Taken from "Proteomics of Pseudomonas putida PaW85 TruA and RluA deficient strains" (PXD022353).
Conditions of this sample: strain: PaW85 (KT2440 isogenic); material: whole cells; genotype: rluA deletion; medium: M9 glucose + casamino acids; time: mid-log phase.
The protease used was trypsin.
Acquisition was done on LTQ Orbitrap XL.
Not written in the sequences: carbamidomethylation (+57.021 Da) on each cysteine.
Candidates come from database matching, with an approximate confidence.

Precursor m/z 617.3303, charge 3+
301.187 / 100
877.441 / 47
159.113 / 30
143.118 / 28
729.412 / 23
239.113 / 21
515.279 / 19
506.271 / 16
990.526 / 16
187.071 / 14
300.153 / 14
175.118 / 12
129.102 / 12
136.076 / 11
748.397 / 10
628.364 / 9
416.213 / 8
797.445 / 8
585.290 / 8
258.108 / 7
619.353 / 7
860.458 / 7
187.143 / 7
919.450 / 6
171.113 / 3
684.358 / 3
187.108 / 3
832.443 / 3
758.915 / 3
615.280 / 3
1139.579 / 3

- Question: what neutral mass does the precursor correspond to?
  1848.969 Da, the result of (m/z minus 1.00728) times 3.

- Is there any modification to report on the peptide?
  No, nothing to report.

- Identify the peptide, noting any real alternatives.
  THPAVIEELMTLVDPGK, 0.99

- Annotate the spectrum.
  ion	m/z
y(3)	301.187
y(4)	416.213
y(5)	515.279
y(6)	628.364
y(7)	729.412
y(8)	860.458
b(2)	239.113
b(5)	506.271
b(6)	619.353
b(7)	748.397
b(8)	877.441
b(9)	990.526
y(1)-H2O	129.102
y(2)-NH3	187.108
int(AV-CO)	143.118
int(AV)	171.113

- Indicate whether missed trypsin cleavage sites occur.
  Zero.

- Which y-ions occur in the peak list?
  y3, y4, y5, y6, y7 and y8.

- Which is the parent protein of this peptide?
  D-2-hydroxyglutarate dehydrogenase (C2H86_25370, A0A6I6XP16), residues 2 to 18 (not unique: other genes encoding it, 8).